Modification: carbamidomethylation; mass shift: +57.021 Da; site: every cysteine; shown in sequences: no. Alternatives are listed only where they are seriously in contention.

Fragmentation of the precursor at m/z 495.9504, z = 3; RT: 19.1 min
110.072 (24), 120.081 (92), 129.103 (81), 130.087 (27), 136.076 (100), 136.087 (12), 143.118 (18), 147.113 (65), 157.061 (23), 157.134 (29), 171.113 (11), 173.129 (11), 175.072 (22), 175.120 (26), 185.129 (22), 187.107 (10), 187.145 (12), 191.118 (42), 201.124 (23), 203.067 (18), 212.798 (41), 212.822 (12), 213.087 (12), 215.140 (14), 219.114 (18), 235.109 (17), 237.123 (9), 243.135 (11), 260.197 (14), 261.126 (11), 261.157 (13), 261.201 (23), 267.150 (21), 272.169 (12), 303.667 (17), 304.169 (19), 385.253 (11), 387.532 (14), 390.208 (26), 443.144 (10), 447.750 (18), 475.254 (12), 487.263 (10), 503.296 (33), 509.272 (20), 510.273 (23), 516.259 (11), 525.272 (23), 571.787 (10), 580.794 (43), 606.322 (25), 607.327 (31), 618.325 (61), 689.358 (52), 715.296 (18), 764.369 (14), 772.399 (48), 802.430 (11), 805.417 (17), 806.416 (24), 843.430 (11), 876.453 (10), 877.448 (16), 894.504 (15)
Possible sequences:
#1 KKLEGQLADLQSR	99%
Modified residues: none
Calculated mass: 1484.8311 Da
Mass error: -1.2 ppm
Bonds covered: 7 of 12
From protein: Myosin-11a isoform X1 (myh11a, A0A8M9QFE6)
Position in protein: 1262-1274
Neutral mass: 1484.829 Da
Stretches of unproven order: L3-Q6, Q11-S12
Identified fragments: b2^2 at 129.103; y1 at 175.120; y3 at 390.208; y4 at 503.296; y11-H2O^2 at 606.322; y5 at 618.325; y6 at 689.358; y7 at 802.430

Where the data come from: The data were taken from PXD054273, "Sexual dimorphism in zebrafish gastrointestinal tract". The sample analysed here came from Danio rerio. Experimental condition: material: gastrointestinal tract. Proteolytic enzyme: trypsin. MS instrument: Q Exactive HF | fragmentation: HCD.